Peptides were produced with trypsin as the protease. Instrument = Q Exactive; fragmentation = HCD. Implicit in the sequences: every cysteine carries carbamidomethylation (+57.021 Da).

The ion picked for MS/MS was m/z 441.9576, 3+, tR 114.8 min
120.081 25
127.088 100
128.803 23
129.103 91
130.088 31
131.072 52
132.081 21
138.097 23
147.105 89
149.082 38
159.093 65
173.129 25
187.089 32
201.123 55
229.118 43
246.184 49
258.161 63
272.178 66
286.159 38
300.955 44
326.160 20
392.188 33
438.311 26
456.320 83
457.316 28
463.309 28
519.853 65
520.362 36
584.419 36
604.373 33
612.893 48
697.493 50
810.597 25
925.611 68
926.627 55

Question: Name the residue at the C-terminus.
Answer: Lysine, written K.

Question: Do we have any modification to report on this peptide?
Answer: Nope.

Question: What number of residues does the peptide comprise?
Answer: Residues: 11.

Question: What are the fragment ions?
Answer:
* 246.184 = y2 +VK
* 456.320 = y4 +PI
* 584.419 = y5 +K
* 697.493 = y6 +L
* 810.597 = y7 +L
* 925.611 = y8 +D
* 463.309 = y8++
* 519.853 = y9++ +L
* 612.893 = y10++ +W
* 286.159 = b2 +VW
* 129.103 = y1-H2O
* 130.088 = y1-NH3
* 438.311 = y4-H2O
* 604.373 = y10-NH3++
* 258.161 = a2
* 201.123 = LD-CO internal
* 229.118 = LD internal
* 159.093 = Imm-W

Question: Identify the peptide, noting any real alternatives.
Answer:
1. VWLDLLKPIVK (99%)

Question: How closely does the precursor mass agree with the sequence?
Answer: theoretical_mz=441.9515; error=+13.9 ppm.

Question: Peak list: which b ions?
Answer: b2.

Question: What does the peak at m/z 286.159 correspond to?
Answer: You are looking at b2 at m/z 286.159, which corresponds to the first 2 residues (VW), charge 1+.

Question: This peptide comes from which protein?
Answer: FERM, ARHGEF and pleckstrin domain-containing protein 1 (FARP1, Q9Y4F1), residues 93 to 103.